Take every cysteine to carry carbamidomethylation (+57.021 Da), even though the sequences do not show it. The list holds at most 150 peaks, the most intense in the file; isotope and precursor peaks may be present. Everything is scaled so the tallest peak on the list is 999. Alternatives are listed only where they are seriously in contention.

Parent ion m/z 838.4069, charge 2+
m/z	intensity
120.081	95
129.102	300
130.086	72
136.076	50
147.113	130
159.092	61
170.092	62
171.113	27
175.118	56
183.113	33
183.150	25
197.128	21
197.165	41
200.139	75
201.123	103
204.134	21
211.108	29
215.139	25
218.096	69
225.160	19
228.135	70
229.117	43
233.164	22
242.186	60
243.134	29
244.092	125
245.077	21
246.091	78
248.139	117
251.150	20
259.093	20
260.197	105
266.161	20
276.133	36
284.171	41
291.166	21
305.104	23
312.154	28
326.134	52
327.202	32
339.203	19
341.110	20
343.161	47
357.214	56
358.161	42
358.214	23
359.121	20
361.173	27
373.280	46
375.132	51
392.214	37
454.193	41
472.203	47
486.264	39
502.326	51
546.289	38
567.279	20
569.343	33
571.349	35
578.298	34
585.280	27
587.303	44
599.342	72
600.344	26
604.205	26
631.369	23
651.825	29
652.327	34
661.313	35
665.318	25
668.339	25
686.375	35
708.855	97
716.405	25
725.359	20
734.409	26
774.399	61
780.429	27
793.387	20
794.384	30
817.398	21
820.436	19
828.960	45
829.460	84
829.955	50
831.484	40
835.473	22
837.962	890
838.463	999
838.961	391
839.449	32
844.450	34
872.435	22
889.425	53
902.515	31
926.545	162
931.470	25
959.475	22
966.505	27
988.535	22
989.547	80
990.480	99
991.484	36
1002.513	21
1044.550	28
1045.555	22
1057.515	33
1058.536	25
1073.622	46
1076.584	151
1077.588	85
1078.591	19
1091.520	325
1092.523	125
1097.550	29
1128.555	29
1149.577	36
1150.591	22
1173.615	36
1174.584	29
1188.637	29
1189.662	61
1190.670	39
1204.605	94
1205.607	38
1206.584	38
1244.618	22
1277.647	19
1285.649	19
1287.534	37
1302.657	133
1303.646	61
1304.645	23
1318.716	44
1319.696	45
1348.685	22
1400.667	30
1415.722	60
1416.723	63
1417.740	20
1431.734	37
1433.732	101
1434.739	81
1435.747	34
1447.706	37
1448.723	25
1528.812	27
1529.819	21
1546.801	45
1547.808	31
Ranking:
1) EVDQITTDIDELER: 0.99
Elemental formula: C69H114N18O30
Precursor error: +2.6 ppm
Cleavages seen: 9 of 13
Protein match: Tyrosinase copper-binding domain-containing protein (PSYICH_LOCUS2862, A0A9P0CNQ5)
Position in protein: 299-312
Taxon: Psylliodes chrysocephalus
Residues whose order the peaks leave open: E1-V2, D3-Q4, E11-E13
Ions assigned:
y9: 1091.52
y9 13C: 1092.52
a2: 201.12
y8: 990.48
y10: 1204.61
y6: 774.40
y1: 175.12
y7: 889.43
b3-H2O: 326.13
int VDQ: 343.16
b4: 472.20
b2: 229.12
int IDE: 358.16
b4-H2O: 454.19
y4: 546.29
y10 13C: 1205.61
y12: 1447.71
y8 13C: 991.48
y5: 661.31
b2-H2O: 211.11
b5: 585.28
b5-H2O: 567.28

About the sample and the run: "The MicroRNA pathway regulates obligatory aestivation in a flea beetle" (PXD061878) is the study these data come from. The sample analysed here came from Psylliodes chrysocephalus. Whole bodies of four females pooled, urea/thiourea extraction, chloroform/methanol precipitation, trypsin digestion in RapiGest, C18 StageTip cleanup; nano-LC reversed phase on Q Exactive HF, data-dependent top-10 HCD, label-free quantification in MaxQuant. The sample: material: whole body, adult females (pool of 4). Proteins were cut into peptides with trypsin. Fragmentation used: HCD.